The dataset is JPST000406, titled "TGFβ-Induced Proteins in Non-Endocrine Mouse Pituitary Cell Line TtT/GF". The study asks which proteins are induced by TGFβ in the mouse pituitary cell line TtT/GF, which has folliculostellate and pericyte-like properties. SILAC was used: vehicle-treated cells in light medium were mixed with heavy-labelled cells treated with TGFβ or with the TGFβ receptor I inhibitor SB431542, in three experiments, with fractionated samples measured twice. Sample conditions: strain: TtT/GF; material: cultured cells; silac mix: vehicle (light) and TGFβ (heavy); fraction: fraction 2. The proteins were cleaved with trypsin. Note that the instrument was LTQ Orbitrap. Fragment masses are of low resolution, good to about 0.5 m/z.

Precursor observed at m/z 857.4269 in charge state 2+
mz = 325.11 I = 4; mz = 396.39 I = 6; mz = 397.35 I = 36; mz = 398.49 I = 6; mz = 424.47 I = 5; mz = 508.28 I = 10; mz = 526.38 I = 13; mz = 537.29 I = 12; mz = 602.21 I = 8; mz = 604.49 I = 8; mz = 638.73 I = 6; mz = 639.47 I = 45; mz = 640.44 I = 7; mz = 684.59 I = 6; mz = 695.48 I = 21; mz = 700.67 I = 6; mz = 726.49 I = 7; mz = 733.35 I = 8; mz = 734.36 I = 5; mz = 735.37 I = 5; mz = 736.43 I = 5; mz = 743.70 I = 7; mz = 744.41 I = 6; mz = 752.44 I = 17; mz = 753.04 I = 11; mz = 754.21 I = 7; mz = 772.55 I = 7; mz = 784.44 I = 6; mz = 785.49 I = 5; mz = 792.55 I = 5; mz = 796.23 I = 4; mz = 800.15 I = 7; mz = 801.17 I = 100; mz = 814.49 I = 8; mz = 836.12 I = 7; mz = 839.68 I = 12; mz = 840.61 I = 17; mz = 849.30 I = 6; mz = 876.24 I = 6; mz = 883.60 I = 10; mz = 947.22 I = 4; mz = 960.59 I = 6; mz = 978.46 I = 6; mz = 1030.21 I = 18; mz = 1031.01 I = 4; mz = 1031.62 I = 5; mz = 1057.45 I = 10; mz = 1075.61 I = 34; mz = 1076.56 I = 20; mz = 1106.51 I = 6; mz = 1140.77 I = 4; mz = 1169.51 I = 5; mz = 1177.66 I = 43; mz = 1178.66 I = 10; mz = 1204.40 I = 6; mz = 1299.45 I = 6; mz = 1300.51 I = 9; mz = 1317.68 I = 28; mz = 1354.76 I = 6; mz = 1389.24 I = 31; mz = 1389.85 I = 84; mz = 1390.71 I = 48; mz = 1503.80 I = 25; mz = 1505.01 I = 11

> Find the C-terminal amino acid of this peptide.
Lysine [K].

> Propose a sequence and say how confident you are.
IPNPDFFEDLEPFK[Label:13C(6)] (prob. 0.99)

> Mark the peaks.
801.17 is y13^2; 1389.85 is y11; 1390.71 is y11+i; 639.47 is y5; 1177.66 is y9; 397.35 is y3; 1075.61 is b9; 1317.68 is b11; 1503.80 is y12; 695.48 is y11^2; 1076.56 is b9+i; 752.44 is y12^2; 526.38 is y4; 537.29 is b5; 1057.45 is b9-H2O; 508.28 is y4-H2O; 883.60 is y7; 1178.66 is y9+i; 814.49 is b7-NH3; 640.44 is y5+i; 398.49 is y3+i; 960.59 is b8